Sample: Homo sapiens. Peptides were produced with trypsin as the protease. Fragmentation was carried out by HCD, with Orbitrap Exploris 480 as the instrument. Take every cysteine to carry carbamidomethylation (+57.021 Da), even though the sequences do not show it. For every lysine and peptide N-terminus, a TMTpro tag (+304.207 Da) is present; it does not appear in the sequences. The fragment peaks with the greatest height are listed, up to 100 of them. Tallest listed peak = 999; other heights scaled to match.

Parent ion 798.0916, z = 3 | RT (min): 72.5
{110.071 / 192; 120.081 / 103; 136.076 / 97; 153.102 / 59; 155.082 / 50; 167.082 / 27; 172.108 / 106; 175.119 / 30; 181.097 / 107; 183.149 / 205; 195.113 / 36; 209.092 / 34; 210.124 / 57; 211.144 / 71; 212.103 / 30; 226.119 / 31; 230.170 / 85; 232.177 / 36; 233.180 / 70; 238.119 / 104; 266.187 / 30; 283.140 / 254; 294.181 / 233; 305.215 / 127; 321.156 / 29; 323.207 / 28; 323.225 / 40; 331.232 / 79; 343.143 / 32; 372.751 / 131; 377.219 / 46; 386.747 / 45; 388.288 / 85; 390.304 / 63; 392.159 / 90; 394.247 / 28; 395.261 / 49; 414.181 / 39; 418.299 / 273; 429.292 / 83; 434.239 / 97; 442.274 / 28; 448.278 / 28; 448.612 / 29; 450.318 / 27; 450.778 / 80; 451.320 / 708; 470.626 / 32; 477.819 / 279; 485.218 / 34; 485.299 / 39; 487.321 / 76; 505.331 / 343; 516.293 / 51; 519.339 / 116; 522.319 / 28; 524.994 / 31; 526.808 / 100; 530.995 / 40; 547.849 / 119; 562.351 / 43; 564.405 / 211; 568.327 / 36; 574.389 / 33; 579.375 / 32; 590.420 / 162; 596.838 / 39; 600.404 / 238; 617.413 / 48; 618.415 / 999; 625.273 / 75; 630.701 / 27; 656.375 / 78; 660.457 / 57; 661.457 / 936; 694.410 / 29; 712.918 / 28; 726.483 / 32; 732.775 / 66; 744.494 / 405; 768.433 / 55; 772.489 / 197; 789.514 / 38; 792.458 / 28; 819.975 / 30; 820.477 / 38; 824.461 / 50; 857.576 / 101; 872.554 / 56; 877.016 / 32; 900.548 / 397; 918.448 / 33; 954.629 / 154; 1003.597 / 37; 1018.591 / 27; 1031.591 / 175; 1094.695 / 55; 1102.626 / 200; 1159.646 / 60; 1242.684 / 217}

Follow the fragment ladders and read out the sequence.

The 3+ precursor at m/z 798.0916 corresponds to a neutral mass of 2391.253 Da.

We read the y series from the C-terminus, starting from water plus a proton (19.018):
y1 451.320: +432.302 = K(+304.21)
y2 564.405: +113.085 = L/I
y3 661.457: +97.052 = P
End of the y ladder to MH+: 1730.80 = a gap of unknown composition

Reading the b ions from the N-terminus, with a proton (1.007) as the start:
b1 418.299: +417.292 = L/I with the terminal +304.21
b2 505.331: +87.032 = S
b3 618.415: +113.084 = L/I
b5 772.489: +154.074 = maybe G + P; order not shown
b6 900.548: +128.059 = Q
b7 1031.591: +131.043 = M
b8 1102.626: +71.035 = A
b9 1159.646: +57.020 = G

The complement of y 661.457 lies 572.16 from b 1159.646: a gap of unknown composition

That gives LSL[gap 154.074]QMAG[gap 572.16]PLK; these steps do not settle the rest. L = Leu or Ile.

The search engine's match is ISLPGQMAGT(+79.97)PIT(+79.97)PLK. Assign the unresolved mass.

PG weighs 154.074, for the gap of 154.074.
T(+79.97)PIT(+79.97) weighs 572.165, for the gap of 572.16.
Peptide mass: 2391.254 Da (calculated).

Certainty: 99%
Fragment matches:
* 155.082 = internal PG
* 183.149 = internal LP-CO
* 211.144 = internal LP
* 283.140 = internal PGQ
* 305.215 = whole tag
* 331.232 = y3^2
* 372.751 = y4-H3PO4^2
* 390.304 = a1
* 392.159 = internal T(+79.97)PI
* 414.181 = internal PGQM
* 418.299 = b1
* 429.292 = y5-H3PO4^2
* 451.320 = y1
* 477.819 = y6-H3PO4^2
* 485.218 = internal PGQMA
* 487.321 = b2-H2O
* 505.331 = b2
* 526.808 = y6^2
* 564.405 = y2
* 568.327 = y7-H3PO4^2
* 590.420 = a3
* 596.838 = y8-H3PO4^2
* 600.404 = b3-H2O
* 618.415 = b3
* 661.457 = y3
* 744.494 = y4-H3PO4
* 772.489 = b5
* 824.461 = y4-H2O
* 857.576 = y5-H3PO4
* 872.554 = a6
* 900.548 = b6
* 954.629 = y6-H3PO4
* 1003.597 = a7
* 1031.591 = b7
* 1102.626 = b8
* 1159.646 = b9
* 1242.684 = b10-H3PO4